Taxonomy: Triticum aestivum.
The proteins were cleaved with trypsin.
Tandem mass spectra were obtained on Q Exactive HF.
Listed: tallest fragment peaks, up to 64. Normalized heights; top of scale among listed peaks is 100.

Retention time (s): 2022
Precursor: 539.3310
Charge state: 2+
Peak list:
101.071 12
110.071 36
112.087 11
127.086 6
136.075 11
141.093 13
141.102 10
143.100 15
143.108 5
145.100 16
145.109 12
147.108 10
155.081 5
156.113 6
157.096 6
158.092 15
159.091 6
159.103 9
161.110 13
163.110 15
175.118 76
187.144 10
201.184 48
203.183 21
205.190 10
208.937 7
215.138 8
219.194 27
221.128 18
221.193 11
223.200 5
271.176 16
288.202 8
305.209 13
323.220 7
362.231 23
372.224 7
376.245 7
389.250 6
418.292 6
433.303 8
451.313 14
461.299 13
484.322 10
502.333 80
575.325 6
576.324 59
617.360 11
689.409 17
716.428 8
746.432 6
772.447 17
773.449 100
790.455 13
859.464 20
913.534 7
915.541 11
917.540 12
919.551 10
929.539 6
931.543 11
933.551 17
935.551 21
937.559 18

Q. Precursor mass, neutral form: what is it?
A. It is 1076.647 Da, since (m/z − 1.00728) × 2 gives that value.

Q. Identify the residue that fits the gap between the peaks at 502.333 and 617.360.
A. The gap comes to 115.027. The residue that fits is aspartate (D), residue mass 115.027.

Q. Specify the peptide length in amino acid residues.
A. 7 residues long.

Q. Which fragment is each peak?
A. 175.118 [y1+], 288.202 [y2+], 389.250 [y3+], 502.333 [y4+], 617.360 [y5+], 716.428 [y6+], 362.231 [b1+], 461.299 [b2+], 576.324 [b3+], 689.409 [b4+], 790.455 [b5+], 158.092 [y1-NH3+], 271.176 [y2-NH3+], 372.224 [y3-NH3+], 484.322 [y4-H2O+], 772.447 [b5-H2O+], 433.303 [a2+], 112.087 [imm. R-NH3]

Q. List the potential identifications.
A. (+304.21)-GVDLTIR
Probability correct: 99%

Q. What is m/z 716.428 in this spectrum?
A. m/z 716.428 corresponds to y6+, i.e. the last 6 residues (VDLTIR), charge 1+.

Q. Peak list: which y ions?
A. y1, y2, y3, y4, y5 and y6.

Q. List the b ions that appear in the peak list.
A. b1, b2, b3, b4 and b5.